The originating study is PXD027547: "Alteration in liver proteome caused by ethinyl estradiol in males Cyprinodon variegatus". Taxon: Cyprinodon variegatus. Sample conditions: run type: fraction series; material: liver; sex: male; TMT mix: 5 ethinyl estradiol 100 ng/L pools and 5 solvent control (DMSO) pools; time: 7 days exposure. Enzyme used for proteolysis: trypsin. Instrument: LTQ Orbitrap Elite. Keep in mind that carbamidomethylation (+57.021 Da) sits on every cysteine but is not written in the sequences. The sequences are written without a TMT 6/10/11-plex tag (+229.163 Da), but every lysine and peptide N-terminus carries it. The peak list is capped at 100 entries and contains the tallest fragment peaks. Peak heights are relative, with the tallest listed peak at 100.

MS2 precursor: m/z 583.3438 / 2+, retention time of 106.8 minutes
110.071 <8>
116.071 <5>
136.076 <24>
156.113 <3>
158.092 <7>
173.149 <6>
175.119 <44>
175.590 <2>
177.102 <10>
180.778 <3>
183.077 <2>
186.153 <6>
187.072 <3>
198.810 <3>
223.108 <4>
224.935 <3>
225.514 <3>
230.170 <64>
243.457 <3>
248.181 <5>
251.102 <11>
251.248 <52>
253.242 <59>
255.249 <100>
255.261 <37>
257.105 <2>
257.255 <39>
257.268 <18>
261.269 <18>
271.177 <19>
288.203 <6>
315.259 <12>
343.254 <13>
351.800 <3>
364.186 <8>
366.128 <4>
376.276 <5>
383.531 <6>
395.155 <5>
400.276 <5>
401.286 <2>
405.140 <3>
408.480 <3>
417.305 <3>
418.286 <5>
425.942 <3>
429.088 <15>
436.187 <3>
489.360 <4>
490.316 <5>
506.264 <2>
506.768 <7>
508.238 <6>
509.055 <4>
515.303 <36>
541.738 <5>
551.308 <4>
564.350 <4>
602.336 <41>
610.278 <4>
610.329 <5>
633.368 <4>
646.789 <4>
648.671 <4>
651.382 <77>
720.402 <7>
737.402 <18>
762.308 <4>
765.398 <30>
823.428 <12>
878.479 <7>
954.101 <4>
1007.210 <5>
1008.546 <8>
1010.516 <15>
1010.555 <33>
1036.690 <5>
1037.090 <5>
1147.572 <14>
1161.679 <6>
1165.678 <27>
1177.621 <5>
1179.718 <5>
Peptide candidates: {"IGN[Deamidated]SYIIR": "high, 99%"}
Mods: deamidation on N3 | Chemical formula: C50[13C]4H89N12[15N]O15 | Error: +2.1 ppm | Bonds covered: 7 of 7 | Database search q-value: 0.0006 | Taxon: Cyprinodon variegatus | Neutral mass: 1164.673 Da
Ions assigned: 175.119 y1, 288.203 y2, 401.286 y3, 564.350 y4, 651.382 y5, 823.428 y7, 343.254 b1, 400.276 b2, 515.303 b3, 602.336 b4, 765.398 b5, 878.479 b6, 158.092 y1-NH3, 271.177 y2-NH3, 633.368 y5-H2O, 315.259 a1, 737.402 a5, 1165.678 parent, 364.186 int SYI, 366.128 int N[Deamidated]SY, 136.076 Imm-Y, 230.170 whole tag